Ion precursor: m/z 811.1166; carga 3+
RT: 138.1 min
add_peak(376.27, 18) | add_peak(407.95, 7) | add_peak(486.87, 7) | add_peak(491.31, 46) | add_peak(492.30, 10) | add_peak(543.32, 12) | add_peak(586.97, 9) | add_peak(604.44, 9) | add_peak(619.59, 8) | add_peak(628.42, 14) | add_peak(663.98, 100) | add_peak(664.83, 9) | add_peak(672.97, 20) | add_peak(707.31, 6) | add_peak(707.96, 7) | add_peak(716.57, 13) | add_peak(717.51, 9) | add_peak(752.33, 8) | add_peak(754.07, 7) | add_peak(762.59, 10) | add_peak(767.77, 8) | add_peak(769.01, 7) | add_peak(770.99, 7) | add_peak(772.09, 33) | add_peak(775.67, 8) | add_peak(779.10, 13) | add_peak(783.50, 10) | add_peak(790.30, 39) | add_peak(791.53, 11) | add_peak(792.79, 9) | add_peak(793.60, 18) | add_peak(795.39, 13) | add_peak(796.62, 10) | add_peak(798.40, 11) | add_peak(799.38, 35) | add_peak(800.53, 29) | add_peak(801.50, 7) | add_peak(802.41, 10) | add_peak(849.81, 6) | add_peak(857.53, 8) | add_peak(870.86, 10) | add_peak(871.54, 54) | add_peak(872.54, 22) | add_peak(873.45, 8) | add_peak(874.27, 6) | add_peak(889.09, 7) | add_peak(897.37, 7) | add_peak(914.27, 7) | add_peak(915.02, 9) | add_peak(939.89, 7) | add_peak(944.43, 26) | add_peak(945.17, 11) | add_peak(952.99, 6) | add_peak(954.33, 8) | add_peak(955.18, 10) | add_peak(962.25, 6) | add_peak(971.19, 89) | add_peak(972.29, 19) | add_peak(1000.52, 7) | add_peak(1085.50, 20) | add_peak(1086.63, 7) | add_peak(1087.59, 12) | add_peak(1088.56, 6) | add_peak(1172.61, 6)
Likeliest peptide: [TMT6plex]-EEGLSQVLSTASEGPLIDK[TMT6plex], 99%
Formula: C100[13C]8H181N23[15N]2O37
Theoretical neutral mass: 2430.3259 Da
Precursor error: +0.8 ppm
Intensity explained: 56%
Bonds covered: 10 of 18
Protein's organism: Homo sapiens
Order not fixed by the main ion series: E1-Q6, V7-L8, T10-A11, P15-L16
Marked peaks: 376.27 -> y1 | 491.31 -> y2 | 604.44 -> y3 | 407.95 -> y5(2+) | 871.54 -> y6 | 1000.52 -> y7 | 1087.59 -> y8 | 873.45 -> b6 | 1085.50 -> b8 | 1172.61 -> b9 | 586.97 -> b9(2+) | 672.97 -> b11(2+) | 716.57 -> b12(2+) | 971.19 -> b17(2+) | 770.99 -> y13-H2O(2+) | 628.42 -> b10-H2O(2+) | 663.98 -> b11-H2O(2+) | 707.31 -> b12-H2O(2+) | 772.09 -> b13-H2O(2+) | 944.43 -> y16(2+) or a7 | 492.30 -> y2 13C | 872.54 -> y6 13C | 1086.63 -> b8 13C | 1088.56 -> y8 13C

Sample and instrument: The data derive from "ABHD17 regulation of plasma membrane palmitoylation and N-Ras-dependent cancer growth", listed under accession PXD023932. Organism of origin: Homo sapiens. Proteolysis: trypsin. Note that fragmentation was by CID. Fragment m/z values are accurate only to about 0.5.